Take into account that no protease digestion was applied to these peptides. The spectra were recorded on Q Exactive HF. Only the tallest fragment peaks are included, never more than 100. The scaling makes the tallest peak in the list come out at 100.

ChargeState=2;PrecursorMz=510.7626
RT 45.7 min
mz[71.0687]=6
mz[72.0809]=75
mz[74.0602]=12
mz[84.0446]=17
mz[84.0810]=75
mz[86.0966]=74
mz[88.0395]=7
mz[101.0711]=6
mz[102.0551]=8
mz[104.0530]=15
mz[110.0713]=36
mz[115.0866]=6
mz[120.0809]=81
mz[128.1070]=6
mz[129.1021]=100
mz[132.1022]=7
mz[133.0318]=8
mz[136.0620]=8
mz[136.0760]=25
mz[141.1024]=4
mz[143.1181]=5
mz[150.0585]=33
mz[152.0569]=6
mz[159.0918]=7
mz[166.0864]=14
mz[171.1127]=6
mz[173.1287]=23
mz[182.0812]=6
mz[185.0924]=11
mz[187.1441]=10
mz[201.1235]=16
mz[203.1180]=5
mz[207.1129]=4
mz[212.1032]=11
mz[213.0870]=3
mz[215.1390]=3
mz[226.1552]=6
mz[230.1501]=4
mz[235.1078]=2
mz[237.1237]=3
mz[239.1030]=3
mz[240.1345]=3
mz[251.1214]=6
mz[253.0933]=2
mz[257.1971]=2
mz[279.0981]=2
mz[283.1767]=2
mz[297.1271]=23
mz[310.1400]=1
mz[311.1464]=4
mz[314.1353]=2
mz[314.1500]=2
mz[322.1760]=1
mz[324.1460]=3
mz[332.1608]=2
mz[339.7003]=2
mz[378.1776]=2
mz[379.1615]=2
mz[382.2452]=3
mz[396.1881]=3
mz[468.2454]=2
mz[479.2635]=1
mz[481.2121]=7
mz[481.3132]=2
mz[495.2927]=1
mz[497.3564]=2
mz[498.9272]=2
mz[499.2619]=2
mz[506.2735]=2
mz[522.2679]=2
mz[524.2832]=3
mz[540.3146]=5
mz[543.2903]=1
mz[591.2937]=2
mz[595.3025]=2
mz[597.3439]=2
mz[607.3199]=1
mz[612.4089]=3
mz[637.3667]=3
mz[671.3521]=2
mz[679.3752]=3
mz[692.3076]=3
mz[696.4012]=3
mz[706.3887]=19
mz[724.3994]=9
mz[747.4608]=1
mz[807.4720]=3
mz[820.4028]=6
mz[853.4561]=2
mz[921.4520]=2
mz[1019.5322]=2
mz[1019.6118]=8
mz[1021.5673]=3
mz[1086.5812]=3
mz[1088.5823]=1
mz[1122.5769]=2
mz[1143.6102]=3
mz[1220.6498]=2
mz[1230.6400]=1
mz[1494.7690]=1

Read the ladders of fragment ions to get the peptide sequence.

Converting the precursor at m/z 510.7626 (2+) to neutral mass gives 1019.511 Da.

y-ion series, C-terminus onward, starting at 19.018 (water plus a proton):
y1 150.0585: +131.0407 = M
y2 297.1271: +147.0686 = F
y4 481.2121: +184.0850 = possibly P + S (order not shown)
y6 692.3076: +211.0955 = possibly N + P (order not shown)
y7 820.4028: +128.0952 = K
y8 921.4520: +101.0492 = T
MH+ exceeds the last y ion by 99.07, corresponding to V

b ions, from the N-terminus, starting at a proton (1.007):
b2 201.1235: +200.1162 = possibly L/I + S, or T + V (order not shown)
b 540.3146: +339.1911 = a gap that this step does not resolve
b 637.3667: +97.0521 = P
b 724.3994: +87.0327 = S
Mass difference, last b ion to MH+ minus H2O: 278.11 = possibly D + Y, or F + M (order not shown)

Reading, N- to C-terminus: VTK[211.0955]PSFM (unresolved stretches are given as masses).

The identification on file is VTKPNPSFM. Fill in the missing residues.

PN weighs 211.096, for the gap of 211.0955.
Total: 1019.511 Da calculated, 1019.511 Da from the precursor.

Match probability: 99%
Interpreted peaks:
- imm. F, 120.0809
- imm. V, 72.0809
- imm. K-17, 84.0810
- y1, 150.0585
- a2, 173.1287
- y2, 297.1271
- b7-18, 706.3887
- b2, 201.1235
- imm. M, 104.0530
- imm. T, 74.0602
- b7, 724.3994
- y4, 481.2121
- y7, 820.4028
- b5, 540.3146
- y6, 692.3076
- b6, 637.3667
- internal PNPS, 396.1881
- a7, 696.4012
- y8, 921.4520
- internal PSF, 332.1608
- internal PSF-18, 314.1500
- b8-18, 853.4561